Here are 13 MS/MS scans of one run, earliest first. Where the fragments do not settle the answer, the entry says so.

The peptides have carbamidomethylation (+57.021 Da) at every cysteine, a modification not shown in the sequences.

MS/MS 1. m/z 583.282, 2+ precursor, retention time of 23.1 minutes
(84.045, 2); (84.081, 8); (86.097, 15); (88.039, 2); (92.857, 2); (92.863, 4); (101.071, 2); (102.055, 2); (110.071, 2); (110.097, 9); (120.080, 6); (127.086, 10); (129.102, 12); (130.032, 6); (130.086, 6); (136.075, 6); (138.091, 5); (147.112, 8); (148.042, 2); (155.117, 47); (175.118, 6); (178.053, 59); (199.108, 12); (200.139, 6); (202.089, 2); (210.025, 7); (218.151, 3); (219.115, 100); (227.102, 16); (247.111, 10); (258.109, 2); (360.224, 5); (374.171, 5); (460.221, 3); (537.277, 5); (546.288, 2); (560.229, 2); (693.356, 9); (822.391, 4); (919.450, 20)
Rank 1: no peptide assigned

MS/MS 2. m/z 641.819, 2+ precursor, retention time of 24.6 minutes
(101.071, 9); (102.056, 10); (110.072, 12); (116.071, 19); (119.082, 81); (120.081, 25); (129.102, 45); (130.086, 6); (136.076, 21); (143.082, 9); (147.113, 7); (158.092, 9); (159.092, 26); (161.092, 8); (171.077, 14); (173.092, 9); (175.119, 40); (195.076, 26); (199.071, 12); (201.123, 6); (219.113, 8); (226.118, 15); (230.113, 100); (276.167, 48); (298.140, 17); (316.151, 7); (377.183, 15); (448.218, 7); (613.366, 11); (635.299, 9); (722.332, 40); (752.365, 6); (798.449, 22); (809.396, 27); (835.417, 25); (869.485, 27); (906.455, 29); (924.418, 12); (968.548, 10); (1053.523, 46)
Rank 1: TQFAISSE[+14.0157]ETR [45%] or TQFAISSEE[+14.0157]TR [45%]
These differ only in where the modification sits.
Peak assignments (first sequence): y1 +R (175.119) | y2 +T (276.167) | y5 +SE[+14.0157]E (635.299) | y6 +S (722.332) | y7 +I (835.417) | y8 +A (906.455) | y9 +F (1053.523) | b2 +TQ (230.113) | b3 +F (377.183) | b4 +A (448.218) | y1-NH3 (158.092) | IS internal (201.123) | FA internal (219.113) | immonium Q (101.071) | immonium E (102.056) | immonium F (120.081)

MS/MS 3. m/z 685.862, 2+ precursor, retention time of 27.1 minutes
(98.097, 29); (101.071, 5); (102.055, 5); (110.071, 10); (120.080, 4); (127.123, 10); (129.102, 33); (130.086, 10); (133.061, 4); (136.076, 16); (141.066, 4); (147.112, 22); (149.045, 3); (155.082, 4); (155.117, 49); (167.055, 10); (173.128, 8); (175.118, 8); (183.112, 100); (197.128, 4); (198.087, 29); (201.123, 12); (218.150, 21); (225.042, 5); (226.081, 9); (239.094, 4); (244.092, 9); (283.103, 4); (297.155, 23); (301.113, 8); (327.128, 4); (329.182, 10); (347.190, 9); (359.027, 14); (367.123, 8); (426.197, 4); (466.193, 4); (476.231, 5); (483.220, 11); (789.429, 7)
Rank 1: [+26.0157]-VGNEGVITVEEAK [90%]
Residues the ladder does not order: V1-G2, I7-V9
Peak assignments: y1 +K (147.112) | y2 +A (218.150) | y3 +E (347.190) | y4 +E (476.231) | y7 +ITV (789.429) | b2 +[+26.0157]-VG (183.112) | b3 +N (297.155) | b4 +E (426.197) | b5 +G (483.220) | y1-H2O (129.102) | y1-NH3 (130.086) | y2-NH3 (201.123) | y3-H2O (329.182) | b5-NH3 (466.193) | a1 (98.097) | a2 (155.117) | NE-H2O internal (226.081) | NE internal (244.092) | GNE-H2O internal (283.103) | GNE internal (301.113) | immonium E (102.055)

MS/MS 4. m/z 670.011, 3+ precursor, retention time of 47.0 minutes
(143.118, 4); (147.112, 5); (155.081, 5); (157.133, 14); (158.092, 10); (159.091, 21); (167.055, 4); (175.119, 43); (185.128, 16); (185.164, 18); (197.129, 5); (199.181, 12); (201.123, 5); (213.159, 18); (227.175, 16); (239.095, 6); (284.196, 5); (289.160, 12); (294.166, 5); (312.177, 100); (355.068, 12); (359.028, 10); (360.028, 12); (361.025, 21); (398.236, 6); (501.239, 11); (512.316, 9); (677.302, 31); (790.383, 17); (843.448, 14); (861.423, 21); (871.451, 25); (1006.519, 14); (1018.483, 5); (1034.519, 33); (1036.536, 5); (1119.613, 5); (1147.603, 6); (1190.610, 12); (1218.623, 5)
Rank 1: VE[+14.0157]IRPMMYLALSYDHR [60%] or VEIR[+14.0157]PMMYLALSYDHR [25%]
These differ only in where the modification sits.
Protein: Dihydrolipoyllysine-residue succinyltransferase component of 2-oxoglutarate dehydrogenase complex (sucB, A0A9W6GQY9)
Location: 371-386
Peak assignments (first sequence): y1 +R (175.119) | y2 +H (312.177) | y5 +SYD (677.302) | y6 +L (790.383) | y7 +A (861.423) | b4 (512.316) | b7 +PMM (871.451) | b8 +Y (1034.519) | b9 +L (1147.603) | b10 +A (1218.623) | y1-NH3 (158.092) | y2-H2O (294.166) | a8 (1006.519) | LA-CO internal (157.133) | LA internal (185.128) | LS internal (201.123)

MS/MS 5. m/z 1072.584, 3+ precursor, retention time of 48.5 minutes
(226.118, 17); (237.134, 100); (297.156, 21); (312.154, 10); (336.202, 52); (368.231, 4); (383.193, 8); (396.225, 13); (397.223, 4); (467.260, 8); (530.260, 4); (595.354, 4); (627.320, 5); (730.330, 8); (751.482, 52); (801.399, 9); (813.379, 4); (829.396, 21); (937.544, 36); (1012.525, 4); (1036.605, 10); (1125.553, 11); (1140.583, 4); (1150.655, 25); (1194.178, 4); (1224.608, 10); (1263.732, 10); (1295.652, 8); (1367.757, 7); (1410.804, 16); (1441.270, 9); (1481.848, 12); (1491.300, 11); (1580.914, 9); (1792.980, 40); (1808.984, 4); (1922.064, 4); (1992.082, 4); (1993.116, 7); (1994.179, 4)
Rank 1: not identified

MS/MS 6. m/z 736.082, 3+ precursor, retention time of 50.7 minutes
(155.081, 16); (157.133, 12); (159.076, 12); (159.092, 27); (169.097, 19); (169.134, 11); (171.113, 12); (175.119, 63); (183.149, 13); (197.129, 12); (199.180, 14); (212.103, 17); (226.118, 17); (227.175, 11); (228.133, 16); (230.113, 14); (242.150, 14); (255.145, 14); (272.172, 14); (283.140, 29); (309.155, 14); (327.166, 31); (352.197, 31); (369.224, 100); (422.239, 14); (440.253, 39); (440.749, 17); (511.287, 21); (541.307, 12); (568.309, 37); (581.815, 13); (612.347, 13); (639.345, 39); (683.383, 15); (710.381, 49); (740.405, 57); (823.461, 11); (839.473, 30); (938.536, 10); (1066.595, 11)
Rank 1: no reliable match

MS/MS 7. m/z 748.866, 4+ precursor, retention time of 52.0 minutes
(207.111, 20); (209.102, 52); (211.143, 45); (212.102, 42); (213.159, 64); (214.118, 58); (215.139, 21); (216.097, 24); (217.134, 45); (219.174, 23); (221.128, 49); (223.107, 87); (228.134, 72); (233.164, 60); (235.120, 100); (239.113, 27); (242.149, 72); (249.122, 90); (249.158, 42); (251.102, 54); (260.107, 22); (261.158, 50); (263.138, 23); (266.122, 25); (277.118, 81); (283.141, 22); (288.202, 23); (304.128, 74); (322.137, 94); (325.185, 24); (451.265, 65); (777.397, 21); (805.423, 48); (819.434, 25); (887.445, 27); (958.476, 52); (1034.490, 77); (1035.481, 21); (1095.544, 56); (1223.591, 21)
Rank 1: N[+0.9840]DPHTLVEGALIASFAMGAHACYIYIR at M+1 [45%] or NDPHTLVEGALIASFAMGAHACYIYIR at M+2 [40%]
The 1 Da shift has two readings: isotope or deamidation.
Protein: NADH-quinone oxidoreductase subunit F (nuoF, A0ABX6EIA7)
Location: 101-127
Peak assignments (first sequence): y2 +IR (288.202) | y3 +Y (451.265) | y6 +CYI (887.445) | y7 +A (958.476) | y8 +H (1095.544) | y10 +GA (1223.591) | b10 (1035.481)

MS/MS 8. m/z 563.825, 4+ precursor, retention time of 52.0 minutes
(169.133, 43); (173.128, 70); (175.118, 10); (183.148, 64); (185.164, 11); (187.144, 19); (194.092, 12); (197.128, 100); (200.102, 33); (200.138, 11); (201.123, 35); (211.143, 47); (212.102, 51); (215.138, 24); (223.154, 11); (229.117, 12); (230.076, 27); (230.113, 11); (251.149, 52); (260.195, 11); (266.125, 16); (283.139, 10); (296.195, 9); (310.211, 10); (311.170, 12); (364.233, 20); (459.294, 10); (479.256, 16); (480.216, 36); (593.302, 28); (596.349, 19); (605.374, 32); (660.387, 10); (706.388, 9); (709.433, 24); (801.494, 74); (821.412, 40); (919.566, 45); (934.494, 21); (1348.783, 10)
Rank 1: N[+0.9840]NIHIIDLAQTVPLLHQALK [55%] or NN[+0.9840]IHIIDLAQTVPLLHQALK [45%]
These differ only in where the modification sits.
Peak assignments (first sequence): y2 +LK (260.195) | y4 +QA (459.294) | y5 +H (596.349) | y6 +L (709.433) | y8 +PL (919.566) | b2 +N[+0.9840]N (230.076) | b4 +IH (480.216) | b5 +I (593.302) | b6 +I (706.388) | b7 +D (821.412) | b8 +L (934.494) | VPL internal (310.211) | IHI internal (364.233) | HIID internal (479.256)

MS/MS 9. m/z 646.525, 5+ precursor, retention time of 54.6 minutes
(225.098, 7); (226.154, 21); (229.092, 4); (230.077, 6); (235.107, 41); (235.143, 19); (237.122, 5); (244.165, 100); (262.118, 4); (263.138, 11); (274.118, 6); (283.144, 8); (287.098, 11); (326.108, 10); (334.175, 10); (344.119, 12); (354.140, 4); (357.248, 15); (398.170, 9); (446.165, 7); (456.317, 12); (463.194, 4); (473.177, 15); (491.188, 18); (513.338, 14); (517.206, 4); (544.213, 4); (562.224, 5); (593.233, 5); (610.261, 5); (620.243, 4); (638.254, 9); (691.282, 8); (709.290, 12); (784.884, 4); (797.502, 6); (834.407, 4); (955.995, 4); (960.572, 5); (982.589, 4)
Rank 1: FGGGGDFAYAYVISHEMGHHVQN[+0.9840]LLGILPK [30%] or FGGGGDFAYAYVISHEMGHHVQ[+0.9840]NLLGILPK [20%]
These differ only in where the modification sits.
Peak assignments (first sequence): y2 +PK (244.165) | y3 +L (357.248) | y17 2+ (955.995) | b3 +FGG (262.118) | b6 +GGD (491.188) | b7 +F (638.254) | b8 +A (709.290) | y2-H2O (226.154) | b6-H2O (473.177) | b7-H2O (620.243) | b8-H2O (691.282) | a6 (463.194) | a7 (610.261) | SH internal (225.098) | GGGG internal (229.092) | GGD internal (230.077) | AY internal (235.107) | YV-CO internal (235.143) | YV internal (263.138) | GGGD internal (287.098) | AYV internal (334.175) | SHE internal (354.140) | YAY internal (398.170)

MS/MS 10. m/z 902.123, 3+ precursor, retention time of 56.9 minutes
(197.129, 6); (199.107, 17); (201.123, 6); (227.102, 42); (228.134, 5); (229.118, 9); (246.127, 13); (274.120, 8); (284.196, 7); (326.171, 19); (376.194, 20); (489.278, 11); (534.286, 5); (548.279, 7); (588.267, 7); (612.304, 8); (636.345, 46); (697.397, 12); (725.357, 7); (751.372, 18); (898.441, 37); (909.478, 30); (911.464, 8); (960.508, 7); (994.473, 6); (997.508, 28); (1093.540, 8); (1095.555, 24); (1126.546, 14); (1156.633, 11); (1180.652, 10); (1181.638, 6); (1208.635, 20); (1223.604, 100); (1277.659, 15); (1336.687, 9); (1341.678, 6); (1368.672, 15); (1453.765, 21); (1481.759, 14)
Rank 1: AVVQE[+14.0157]RPDWICLPEVFDFIGGSR [30%] or AVVQER[+14.0157]PDWICLPEVFDFIGGSR [15%]
These differ only in where the modification sits.
Peak assignments (first sequence): y4 (376.194) | y5 +I (489.278) | y6 +F (636.345) | y7 +D (751.372) | y8 +F (898.441) | y9 +V (997.508) | y10 +E (1126.546) | y11 +P (1223.604) | y11 2+ (612.304) | y12 +L (1336.687) | b6 (697.397) | b8 +PD (909.478) | b9 +W (1095.555) | b9 2+ (548.279) | b10 +I (1208.635) | b11 +C (1368.672) | b12 +L (1481.759) | a10 (1180.652) | a12 (1453.765) | PE-CO internal (199.107) | EV-CO internal (201.123) | PE internal (227.102) | VQ internal (228.134) | EV internal (229.118) | IC-CO internal (246.127) | IC internal (274.120) | PEV internal (326.171) | PEVFD internal (588.267)

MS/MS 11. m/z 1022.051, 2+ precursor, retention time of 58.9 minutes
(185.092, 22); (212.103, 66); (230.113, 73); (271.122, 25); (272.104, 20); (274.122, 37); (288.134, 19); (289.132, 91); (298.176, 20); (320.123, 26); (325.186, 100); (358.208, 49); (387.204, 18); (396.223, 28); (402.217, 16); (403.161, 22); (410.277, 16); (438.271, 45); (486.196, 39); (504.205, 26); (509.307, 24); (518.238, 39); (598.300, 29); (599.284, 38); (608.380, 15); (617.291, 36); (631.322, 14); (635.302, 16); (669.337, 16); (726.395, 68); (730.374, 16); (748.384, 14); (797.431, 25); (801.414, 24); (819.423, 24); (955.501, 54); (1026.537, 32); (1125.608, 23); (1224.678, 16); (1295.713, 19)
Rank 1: DGFTTLLAVVAPNLLCKPN [99%]
Residues the ladder does not order: D1-F3, T4-L6, P12-L14, P18-N19
Peak assignments: y2 +PN (230.113) | y3 +K (358.208) | y4 +C (518.238) | y5 +L (631.322) | y8 +PNL (955.501) | y9 +A (1026.537) | y10 +V (1125.608) | y11 +V (1224.678) | y12 +A (1295.713) | b3 +DGF (320.123) | b6 +TTL (635.302) | b7 +L (748.384) | b8 +A (819.423) | y2-H2O (212.103) | b4-H2O (403.161) | b5-H2O (504.205) | b6-H2O (617.291) | b7-H2O (730.374) | b8-H2O (801.414) | LC internal (274.122) | CK internal (289.132) | PNL internal (325.186) | LLC internal (387.204) | APNL internal (396.223) | LCK internal (402.217) | PNLL internal (438.271) | PNLLC internal (598.300) | PNLLCK internal (726.395)

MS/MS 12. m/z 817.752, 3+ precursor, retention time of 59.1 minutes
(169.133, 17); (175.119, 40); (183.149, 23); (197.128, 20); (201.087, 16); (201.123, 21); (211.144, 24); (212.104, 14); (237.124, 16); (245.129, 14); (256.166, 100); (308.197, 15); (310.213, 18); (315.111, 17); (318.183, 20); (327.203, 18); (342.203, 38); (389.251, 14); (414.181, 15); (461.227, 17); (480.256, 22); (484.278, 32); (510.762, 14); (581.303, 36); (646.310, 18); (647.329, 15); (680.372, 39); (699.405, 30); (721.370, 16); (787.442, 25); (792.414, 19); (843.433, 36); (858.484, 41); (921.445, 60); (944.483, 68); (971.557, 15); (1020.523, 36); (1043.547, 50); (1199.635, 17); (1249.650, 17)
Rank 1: VPGCPPIAEVMTGVVTFITTFGR at M+2 [85%]
Residues the ladder does not order: V1-P2, G3-C4, P5-I7, M11-I18, T20-G22
Peak assignments: y1 +R (175.119) | y4 +TFG (480.256) | y5 +T (581.303) | b2 +VP (197.128) | b4 +GC (414.181) | b7 +PPI (721.370) | b8 +A (792.414) | b9 +E (921.445) | b10 +V (1020.523) | a2 (169.133) | GVV internal (256.166) | PPI internal (308.197) | PGC internal (315.111)

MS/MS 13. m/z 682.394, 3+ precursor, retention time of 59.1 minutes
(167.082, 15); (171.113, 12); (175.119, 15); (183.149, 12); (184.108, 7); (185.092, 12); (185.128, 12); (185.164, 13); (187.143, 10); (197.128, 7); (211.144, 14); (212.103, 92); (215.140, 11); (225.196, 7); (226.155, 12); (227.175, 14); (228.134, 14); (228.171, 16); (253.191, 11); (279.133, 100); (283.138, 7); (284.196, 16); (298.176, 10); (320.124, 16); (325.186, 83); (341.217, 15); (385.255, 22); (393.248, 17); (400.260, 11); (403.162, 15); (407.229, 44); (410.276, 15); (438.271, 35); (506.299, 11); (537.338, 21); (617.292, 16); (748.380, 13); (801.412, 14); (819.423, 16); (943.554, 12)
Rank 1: DGFTTLLAVIAPNLLVKPY [90%]
Protein: 5,6,7,8-tetrahydromethanopterin hydro-lyase (LMG27198_07860, A0A9W6LR11)
Location: 68-86
Residues the ladder does not order: D1-F3, T4-L7, V9-A11, P12-L15, P18-Y19
Peak assignments: y2 +PY (279.133) | y3 +K (407.229) | y4 +V (506.299) | y8 (943.554) | b3 +DGF (320.124) | b7 (748.380) | b8 +A (819.423) | b4-H2O (403.162) | b6-H2O (617.292) | b8-H2O (801.412) | APN internal (283.138) | LAV internal (284.196) | PNL internal (325.186) | NLL internal (341.217) | PNLL internal (438.271) | PNLLV internal (537.338)

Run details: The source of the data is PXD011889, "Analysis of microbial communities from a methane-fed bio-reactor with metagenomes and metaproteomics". Sample conditions: organism: bioreactor microbial community (Methylocystis, Pseudoxanthomonas, Meiothermus); treatment: methane with selenate as electron acceptor. The proteins were cleaved with trypsin. Setup: Q Exactive Plus, HCD.